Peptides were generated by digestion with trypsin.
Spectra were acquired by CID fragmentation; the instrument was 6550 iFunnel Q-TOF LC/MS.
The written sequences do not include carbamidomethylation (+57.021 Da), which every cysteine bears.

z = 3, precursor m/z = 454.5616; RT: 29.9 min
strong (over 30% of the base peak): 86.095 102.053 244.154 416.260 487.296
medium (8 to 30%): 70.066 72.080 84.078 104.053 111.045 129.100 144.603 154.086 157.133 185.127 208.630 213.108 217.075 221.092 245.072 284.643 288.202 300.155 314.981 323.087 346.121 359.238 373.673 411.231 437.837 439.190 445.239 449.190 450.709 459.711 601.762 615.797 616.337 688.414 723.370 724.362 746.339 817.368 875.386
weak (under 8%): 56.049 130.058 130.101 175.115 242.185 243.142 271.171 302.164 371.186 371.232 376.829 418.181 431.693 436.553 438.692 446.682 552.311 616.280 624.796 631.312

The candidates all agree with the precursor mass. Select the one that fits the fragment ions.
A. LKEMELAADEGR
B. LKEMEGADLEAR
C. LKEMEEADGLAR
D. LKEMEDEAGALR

Choice D (LKEMEDEAGALR).

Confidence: 0.99
Peak annotations:
86.10 Imm-L/I
104.05 Imm-M
144.60 y2++
157.13 internal AL-CO
185.13 internal AL
242.19 b2
244.15 y5++
288.20 y2
300.16 y6-NH3++
359.24 y3
371.23 b3
373.67 b6++
416.26 y4
487.30 y5
615.80 y11-H2O++
616.28 y11-NH3++
616.34 y6
624.80 y11++
631.31 b5
746.34 b6
875.39 b7